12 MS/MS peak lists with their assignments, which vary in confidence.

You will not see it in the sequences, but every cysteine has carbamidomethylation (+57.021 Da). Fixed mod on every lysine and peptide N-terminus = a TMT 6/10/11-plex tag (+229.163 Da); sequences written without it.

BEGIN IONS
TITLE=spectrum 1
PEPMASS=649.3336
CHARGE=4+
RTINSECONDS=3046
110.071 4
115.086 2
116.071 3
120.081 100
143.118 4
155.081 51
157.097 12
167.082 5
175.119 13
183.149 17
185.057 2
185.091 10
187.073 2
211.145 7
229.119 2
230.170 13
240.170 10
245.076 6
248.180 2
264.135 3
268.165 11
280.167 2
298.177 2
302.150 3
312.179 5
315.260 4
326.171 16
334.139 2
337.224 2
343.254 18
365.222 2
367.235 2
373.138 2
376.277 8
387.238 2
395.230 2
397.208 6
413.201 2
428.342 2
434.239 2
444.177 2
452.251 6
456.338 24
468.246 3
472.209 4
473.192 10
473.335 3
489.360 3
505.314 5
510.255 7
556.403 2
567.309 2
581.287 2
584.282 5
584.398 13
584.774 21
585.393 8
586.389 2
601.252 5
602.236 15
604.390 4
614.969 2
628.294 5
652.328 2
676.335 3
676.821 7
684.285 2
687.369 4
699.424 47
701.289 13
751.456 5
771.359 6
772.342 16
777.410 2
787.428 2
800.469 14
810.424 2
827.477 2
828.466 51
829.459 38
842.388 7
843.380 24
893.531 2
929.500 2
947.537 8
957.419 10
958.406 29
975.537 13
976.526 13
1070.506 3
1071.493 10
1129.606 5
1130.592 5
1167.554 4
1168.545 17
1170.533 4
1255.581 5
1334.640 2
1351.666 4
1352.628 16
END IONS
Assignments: nothing assigned
Assignment: not identified

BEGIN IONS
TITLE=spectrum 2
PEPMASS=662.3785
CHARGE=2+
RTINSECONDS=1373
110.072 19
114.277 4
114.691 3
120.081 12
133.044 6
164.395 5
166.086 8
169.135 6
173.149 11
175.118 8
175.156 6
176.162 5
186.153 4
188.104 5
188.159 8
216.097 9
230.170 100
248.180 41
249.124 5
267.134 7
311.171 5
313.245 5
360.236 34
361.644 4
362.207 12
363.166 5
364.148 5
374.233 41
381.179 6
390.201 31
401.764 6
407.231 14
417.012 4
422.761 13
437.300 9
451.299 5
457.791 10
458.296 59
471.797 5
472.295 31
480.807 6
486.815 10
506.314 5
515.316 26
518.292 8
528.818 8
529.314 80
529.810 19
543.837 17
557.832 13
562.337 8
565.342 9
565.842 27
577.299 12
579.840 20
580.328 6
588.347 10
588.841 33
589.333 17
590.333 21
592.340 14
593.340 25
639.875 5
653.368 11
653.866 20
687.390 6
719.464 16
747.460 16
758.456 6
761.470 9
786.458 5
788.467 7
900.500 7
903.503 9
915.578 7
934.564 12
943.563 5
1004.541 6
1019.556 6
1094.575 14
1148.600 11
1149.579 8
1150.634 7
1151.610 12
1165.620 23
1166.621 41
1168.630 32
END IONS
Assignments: imm F = 120.081 | imm C(cam) = 133.044 | y1 = 166.086 | cleaved tag = 230.170 | y2-H2O = 249.124 | y2 = 267.134 | int. PVN = 311.171 | a1 = 362.207 | y3-H2O = 363.166 | y3-NH3 = 364.148 | y3 = 381.179 | b1 = 390.201 | b4^2+ = 472.295 | b5^2+ = 529.314 | y5 = 577.299 | b6^2+ = 579.840 | precursor-H2O^2+ = 653.368 | precursor-NH3^2+ = 653.866 | a2 = 719.464 | b2 = 747.460 | y6 = 934.564
Assignment: CKPVNTF (prob. 0.90)

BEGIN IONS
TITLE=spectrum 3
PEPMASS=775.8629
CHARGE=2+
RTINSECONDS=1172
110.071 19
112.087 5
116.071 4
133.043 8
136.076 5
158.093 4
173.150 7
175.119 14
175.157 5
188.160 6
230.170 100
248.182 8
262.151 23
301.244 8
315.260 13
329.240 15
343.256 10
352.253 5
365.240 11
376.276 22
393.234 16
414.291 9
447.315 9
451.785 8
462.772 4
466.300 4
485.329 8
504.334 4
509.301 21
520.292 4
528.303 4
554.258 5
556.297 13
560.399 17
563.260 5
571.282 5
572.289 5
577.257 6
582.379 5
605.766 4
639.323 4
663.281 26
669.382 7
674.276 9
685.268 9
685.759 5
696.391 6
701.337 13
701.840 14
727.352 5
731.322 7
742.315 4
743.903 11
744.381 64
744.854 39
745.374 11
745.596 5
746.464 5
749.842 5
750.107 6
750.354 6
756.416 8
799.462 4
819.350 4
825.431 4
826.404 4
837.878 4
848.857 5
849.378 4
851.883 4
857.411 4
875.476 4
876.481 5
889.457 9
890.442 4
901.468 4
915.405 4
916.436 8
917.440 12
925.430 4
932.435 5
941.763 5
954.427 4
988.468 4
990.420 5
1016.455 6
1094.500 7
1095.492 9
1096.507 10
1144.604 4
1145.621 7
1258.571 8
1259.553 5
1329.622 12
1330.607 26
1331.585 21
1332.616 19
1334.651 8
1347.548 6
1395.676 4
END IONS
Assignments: imm R-NH3 = 112.087 | imm C(cam) = 133.043 | imm Y = 136.076 | y1-NH3 = 158.093 | y1 = 175.119 | cleaved tag = 230.170 | y2 = 262.151 | a1 = 365.240 | b1 = 393.234 | a2 = 528.303 | b2 = 556.297 | y5-CH4SO = 571.282 | b3 = 669.382 | b4 = 756.416 | b5 = 916.436 | y9-CH4SO = 1094.500
Assignment: YYLSCPM[+15.9949]ESR (prob. 0.75); or YYLSCP[+15.9949]MESR (prob. 0.10); or something else (prob. 0.15)
Localization is not certain.

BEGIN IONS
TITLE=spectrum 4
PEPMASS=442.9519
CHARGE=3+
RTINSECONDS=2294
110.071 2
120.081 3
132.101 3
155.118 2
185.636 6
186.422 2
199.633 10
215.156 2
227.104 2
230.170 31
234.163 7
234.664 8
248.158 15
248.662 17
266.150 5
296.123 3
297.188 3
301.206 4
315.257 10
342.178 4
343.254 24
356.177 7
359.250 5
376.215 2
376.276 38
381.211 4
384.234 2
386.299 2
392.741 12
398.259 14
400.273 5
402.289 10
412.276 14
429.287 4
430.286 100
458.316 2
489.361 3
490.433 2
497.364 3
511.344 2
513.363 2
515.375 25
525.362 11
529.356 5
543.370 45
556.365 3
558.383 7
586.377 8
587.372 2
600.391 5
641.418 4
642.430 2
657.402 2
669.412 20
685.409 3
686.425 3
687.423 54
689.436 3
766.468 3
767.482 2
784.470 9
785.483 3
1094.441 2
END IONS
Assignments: int. PE = 227.104 | cleaved tag = 230.170 | int. PES[-18.0106] = 296.123 | a1 = 315.257 | b1 = 343.254 | y1-NH3 = 359.250 | y1 = 376.276 | y5^2+ = 392.741 | a2 = 402.289 | b2-H2O = 412.276 | b2 = 430.286 | y2 = 489.361 | a3 = 515.375 | b3-H2O = 525.362 | b3 = 543.370 | y3 = 558.383 | y4-H2O = 669.412 | y4 = 687.423 | y5-H2O = 766.468 | y5 = 784.470
Assignment: ISLPES[-18.0106]LK (prob. 0.80); or ISLPE[-18.0106]SLK (prob. 0.10)
Localization is not certain.

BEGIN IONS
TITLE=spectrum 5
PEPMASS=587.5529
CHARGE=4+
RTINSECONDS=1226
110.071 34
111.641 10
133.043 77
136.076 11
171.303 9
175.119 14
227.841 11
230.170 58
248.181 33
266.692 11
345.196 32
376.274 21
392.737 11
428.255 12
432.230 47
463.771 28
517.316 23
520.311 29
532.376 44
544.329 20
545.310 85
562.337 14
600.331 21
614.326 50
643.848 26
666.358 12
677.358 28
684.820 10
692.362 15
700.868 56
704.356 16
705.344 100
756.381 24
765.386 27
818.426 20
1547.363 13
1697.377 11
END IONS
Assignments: imm H = 110.071 | imm C(cam) = 133.043 | y1 = 175.119 | cleaved tag = 230.170 | y2^2+ = 266.692 | b1 = 345.196 | y4^2+ = 392.737 | y5^2+ = 428.255 | b2 = 432.230 | y6^2+ = 463.771 | a3 = 517.316 | y7^2+ = 520.311 | y2 = 532.376 | b3 = 545.310 | y8^2+ = 600.331 | y9^2+ = 643.848 | y10-NH3^2+ = 692.362 | y10^2+ = 700.868 | b4 = 705.344 | y11-H2O^2+ = 756.381 | y11^2+ = 765.386 | b5 = 818.426
Assignment: N[+0.9840]SLCIENSCIAAHDKR (prob. 0.99)

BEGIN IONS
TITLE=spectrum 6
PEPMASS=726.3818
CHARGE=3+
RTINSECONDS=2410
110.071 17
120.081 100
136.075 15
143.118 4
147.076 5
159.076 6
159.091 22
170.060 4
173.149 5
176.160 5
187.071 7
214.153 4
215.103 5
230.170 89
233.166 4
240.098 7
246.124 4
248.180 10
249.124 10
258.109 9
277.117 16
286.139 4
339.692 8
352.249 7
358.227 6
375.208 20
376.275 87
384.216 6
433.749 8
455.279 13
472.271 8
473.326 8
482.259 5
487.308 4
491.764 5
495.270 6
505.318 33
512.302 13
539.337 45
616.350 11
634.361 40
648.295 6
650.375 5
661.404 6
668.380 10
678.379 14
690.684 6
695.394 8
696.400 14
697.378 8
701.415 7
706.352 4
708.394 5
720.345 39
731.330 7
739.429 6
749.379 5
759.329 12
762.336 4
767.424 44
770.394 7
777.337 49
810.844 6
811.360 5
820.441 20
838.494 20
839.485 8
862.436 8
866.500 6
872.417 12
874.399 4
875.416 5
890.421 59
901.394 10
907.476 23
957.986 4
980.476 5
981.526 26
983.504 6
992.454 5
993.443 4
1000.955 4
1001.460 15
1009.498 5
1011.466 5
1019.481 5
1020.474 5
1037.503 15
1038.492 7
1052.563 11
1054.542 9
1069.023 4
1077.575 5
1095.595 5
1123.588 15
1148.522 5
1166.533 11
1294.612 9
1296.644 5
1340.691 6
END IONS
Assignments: imm F = 120.081 | int. SA = 159.076 | imm W = 159.091 | int. DA = 187.071 | int. VD = 215.103 | cleaved tag = 230.170 | int. DAA = 258.109 | int. AVD = 286.139 | y1 = 376.275 | b2 = 455.279 | y2-H2O = 487.308 | b3-NH3 = 495.270 | y2 = 505.318 | b3 = 512.302 | y3-H2O = 616.350 | y3 = 634.361 | b5-H2O = 678.379 | b5 = 696.400 | a6 = 739.429 | b6 = 767.424 | y4 = 820.441 | a7 = 838.494 | b7 = 866.500 | y5 = 907.476 | b8 = 981.526 | y6-NH3 = 1037.503 | b9 = 1052.563 | y6 = 1054.542 | a10 = 1095.595 | b10 = 1123.588 | y9-NH3 = 1294.612 | b12-NH3 = 1340.691
Assignment: PQGPSAVDAAFSWEEK (prob. 0.99)

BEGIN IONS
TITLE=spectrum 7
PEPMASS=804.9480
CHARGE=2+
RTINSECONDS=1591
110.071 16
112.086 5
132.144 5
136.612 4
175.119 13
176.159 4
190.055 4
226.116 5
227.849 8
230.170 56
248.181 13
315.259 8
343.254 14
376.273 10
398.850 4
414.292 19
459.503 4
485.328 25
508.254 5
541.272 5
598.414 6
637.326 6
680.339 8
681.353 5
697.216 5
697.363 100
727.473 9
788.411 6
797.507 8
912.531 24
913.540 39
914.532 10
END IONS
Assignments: imm R-NH3 = 112.086 | y1 = 175.119 | int. PQ = 226.116 | cleaved tag = 230.170 | a1 = 315.259 | b1 = 343.254 | b2 = 414.292 | b3 = 485.328 | b4 = 598.414 | y6-NH3 = 680.339 | y6 = 697.363 | b6 = 797.507 | b7 = 912.531
Assignment: LAALQADPPQAER (prob. 0.99)

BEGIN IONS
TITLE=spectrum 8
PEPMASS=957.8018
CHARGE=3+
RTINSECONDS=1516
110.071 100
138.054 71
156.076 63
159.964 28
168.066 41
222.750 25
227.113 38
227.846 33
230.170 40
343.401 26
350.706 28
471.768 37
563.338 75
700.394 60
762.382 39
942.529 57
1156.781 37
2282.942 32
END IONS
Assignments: imm H = 110.071 | y1 = 156.076 | y2 = 227.113 | cleaved tag = 230.170 | b4^2+ = 350.706 | b6^2+ = 471.768 | b3 = 563.338 | b4 = 700.394 | b11^2+ = 762.382 | b6 = 942.529
Assignment: SFVHLEPMSHELPCGHTQTVQAH (prob. 0.90)

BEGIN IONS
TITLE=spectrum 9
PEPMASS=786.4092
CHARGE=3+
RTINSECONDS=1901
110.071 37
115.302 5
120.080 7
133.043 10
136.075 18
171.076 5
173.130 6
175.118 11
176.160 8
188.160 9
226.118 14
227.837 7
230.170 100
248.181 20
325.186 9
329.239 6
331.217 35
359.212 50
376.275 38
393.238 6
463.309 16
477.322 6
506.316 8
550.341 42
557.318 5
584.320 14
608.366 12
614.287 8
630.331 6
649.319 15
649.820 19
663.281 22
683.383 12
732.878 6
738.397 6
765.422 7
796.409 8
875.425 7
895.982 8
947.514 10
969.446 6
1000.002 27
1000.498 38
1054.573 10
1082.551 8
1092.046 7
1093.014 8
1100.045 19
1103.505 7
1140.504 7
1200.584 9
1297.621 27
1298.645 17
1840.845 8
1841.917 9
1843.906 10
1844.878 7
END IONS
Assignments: imm Y = 136.075 | cleaved tag = 230.170 | int. PQV = 325.186 | a1 = 331.217 | b1 = 359.212 | y1 = 376.275 | y2 = 477.322 | b3 = 584.320 | y3 = 608.366 | y9^2+ = 649.319 | y9^2+ iso1 = 649.820 | b4 = 683.383 | b6 = 947.514 | y15^2+ = 1000.002 | y15^2+ iso1 = 1000.498 | y7 = 1103.505 | y8 = 1200.584 | y9 = 1297.621
Assignment: EPQVYTLPPSQEEMTK plus a sodium ion in place of a proton (+21.982 Da), site not determined (prob. 0.90)

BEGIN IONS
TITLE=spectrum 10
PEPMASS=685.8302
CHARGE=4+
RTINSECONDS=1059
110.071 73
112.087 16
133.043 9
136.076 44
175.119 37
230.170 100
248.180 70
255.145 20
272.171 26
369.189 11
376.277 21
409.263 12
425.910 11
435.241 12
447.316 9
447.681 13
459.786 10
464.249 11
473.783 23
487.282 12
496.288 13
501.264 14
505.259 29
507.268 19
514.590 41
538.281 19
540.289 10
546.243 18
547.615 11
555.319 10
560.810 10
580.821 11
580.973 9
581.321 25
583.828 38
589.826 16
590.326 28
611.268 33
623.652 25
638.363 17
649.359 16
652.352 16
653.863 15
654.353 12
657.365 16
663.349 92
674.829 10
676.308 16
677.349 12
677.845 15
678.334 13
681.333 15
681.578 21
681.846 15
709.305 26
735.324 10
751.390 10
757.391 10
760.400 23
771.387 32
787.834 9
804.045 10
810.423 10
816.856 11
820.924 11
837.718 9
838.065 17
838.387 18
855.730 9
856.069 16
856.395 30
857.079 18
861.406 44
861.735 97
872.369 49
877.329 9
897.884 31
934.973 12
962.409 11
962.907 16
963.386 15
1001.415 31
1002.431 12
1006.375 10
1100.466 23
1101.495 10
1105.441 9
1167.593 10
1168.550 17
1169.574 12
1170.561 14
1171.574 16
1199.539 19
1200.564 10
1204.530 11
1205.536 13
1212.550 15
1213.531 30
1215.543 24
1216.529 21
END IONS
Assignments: imm H = 110.071 | imm R-NH3 = 112.087 | imm C(cam) = 133.043 | imm Y = 136.076 | y1 = 175.119 | cleaved tag = 230.170 | y2-NH3 = 255.145 | y2 = 272.171 | y3-NH3 = 369.189 | b3^2+ = 409.263 | b7^3+ = 435.241 | b8^3+ = 464.249 | b4^2+ = 473.783 | b9^3+ = 514.590 | y4 = 546.243 | b10^3+ = 547.615 | b5^2+ = 555.319 | b6^2+ = 583.828 | b12^3+ = 623.652 | b7^2+ = 652.352 | precursor-H2O^4+ = 681.333 | precursor-NH3^4+ = 681.578 | y5 = 709.305 | b9^2+ = 771.387 | y12^2+ = 787.834 | y17^3+ = 804.045 | b10^2+ = 820.924 | b17^3+ = 856.069 | y6 = 872.369 | y14^2+ = 897.884 | b12^2+ = 934.973 | y15^2+ = 962.409 | y15^2+ iso1 = 962.907 | y7 = 1001.415 | y8 = 1100.466 | y9 = 1199.539 | y17^2+ = 1205.536
Assignment: TKEEYGHSEVVEYYCNPR with a sodium ion in place of a proton (+21.982 Da); the site is not settled (prob. 0.90)

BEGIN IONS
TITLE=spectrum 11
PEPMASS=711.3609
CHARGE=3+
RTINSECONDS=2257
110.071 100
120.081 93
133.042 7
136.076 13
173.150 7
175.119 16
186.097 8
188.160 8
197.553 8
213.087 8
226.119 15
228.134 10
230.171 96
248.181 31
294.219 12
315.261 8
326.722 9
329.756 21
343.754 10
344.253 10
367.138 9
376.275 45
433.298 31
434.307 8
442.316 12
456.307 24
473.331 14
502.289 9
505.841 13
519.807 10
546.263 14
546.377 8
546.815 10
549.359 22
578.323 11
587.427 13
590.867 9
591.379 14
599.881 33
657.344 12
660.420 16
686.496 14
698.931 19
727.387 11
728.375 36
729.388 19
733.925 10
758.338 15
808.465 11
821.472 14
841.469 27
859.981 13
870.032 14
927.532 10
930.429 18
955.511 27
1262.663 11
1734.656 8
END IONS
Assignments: imm F = 120.081 | imm Y = 136.076 | y1 = 175.119 | cleaved tag = 230.171 | y4 = 546.263 | b3 = 657.344 | b4 = 728.375 | y6 = 758.338 | b5 = 841.469 | y8 = 930.429 | b6 = 955.511
Assignment: YYTAINFVATPDEQNR selected as M+1 (prob. 0.99)

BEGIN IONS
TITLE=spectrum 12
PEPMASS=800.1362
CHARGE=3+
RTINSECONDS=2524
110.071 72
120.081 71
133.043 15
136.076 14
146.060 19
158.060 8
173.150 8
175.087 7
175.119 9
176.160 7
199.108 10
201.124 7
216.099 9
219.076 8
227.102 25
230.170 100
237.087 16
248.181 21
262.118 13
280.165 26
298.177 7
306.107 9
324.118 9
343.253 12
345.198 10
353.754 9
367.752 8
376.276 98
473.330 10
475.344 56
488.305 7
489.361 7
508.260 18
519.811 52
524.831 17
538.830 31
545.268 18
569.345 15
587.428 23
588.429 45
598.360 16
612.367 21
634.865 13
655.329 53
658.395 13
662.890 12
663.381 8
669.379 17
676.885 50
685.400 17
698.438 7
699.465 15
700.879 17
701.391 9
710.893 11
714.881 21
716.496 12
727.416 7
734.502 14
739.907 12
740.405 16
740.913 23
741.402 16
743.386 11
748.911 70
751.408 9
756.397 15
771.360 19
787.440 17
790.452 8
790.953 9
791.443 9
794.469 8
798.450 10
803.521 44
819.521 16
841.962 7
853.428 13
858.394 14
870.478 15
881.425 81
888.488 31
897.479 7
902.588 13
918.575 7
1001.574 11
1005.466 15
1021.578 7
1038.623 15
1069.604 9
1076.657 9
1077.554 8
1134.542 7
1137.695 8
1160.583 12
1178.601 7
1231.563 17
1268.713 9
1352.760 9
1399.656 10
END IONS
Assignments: nothing assigned
Assignment: not identified

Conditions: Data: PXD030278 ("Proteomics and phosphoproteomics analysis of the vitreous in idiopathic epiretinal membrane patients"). Sample: Homo sapiens. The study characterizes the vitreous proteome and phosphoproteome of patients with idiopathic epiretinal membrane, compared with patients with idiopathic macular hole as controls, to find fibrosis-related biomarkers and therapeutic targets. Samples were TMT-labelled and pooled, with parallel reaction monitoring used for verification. Experimental condition: material: vitreous humor. The protease used was trypsin. Instrument = Orbitrap Exploris 480; fragmentation = HCD.